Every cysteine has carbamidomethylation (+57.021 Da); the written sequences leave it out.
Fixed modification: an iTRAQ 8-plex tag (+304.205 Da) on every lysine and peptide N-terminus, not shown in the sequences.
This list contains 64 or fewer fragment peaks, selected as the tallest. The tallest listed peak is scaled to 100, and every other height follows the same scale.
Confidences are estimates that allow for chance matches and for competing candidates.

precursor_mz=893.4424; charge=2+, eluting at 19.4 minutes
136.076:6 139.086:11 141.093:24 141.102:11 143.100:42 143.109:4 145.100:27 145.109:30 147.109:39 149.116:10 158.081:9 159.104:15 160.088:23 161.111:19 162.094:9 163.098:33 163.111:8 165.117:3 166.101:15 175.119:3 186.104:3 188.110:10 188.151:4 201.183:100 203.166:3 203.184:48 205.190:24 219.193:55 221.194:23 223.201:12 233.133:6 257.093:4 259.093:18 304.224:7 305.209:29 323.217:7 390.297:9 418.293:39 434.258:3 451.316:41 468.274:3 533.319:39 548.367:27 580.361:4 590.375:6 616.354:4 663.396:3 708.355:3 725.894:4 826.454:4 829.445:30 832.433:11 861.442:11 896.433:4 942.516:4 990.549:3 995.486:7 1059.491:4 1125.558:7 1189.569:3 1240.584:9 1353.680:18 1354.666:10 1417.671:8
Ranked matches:
1. IDM[Oxidation]SEYM[Oxidation]EK	90%
Modified residues: oxidation on M3 and oxidation on M7
Matched intensity: 21%
Backbone bonds with an ion: 6 of 8
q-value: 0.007
Precursor neutral mass: 1784.870 Da
Order not fixed by the main ion series: M3-E5
Matched peaks:
136.08: imm Y
305.21: intact tag
390.30: a1
418.29: b1
451.32: y1
533.32: b2
580.36: y2
616.35: b3-CH4SO
663.40: y3-CH4SO
826.45: y4-CH4SO
832.43: b5-CH4SO
861.44: parent-CH4SO^2
896.43: b5
1059.49: b6
1189.57: y7-CH4SO

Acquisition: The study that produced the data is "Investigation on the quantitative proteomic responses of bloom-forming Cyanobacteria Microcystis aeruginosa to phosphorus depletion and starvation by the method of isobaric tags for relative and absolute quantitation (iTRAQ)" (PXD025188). Taxon: Microcystis aeruginosa. enzyme=trypsin. Spectra were acquired by HCD fragmentation; the instrument was Q Exactive HF.